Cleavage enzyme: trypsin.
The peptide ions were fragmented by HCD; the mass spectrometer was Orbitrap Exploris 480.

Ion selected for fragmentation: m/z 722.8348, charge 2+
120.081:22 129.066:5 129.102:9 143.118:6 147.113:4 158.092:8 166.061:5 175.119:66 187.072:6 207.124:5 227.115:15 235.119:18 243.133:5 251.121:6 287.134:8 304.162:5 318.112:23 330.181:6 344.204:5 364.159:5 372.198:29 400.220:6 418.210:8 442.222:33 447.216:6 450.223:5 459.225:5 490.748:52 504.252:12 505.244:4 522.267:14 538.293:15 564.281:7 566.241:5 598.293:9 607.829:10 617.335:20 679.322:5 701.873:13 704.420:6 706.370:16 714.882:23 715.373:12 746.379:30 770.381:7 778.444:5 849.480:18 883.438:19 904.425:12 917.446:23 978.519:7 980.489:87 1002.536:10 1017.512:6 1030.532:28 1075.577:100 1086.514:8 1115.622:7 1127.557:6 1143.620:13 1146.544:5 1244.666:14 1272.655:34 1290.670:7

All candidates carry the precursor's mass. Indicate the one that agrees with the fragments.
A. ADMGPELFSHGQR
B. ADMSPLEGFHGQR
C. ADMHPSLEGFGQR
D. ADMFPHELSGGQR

D, that is, ADMFPHELSGGQR.

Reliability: 0.99
Interpreted peaks: immonium F 120.081 | y1-NH3 158.092 | y1 175.119 | b2 187.072 | b3 318.112 | int(PHE) 364.159 | y8++ 442.222 | y9++ 490.748 | y5 504.252 | y10++ 564.281 | y6 617.335 | y7 746.379 | y8 883.438 | y9 980.489 | y10 1127.557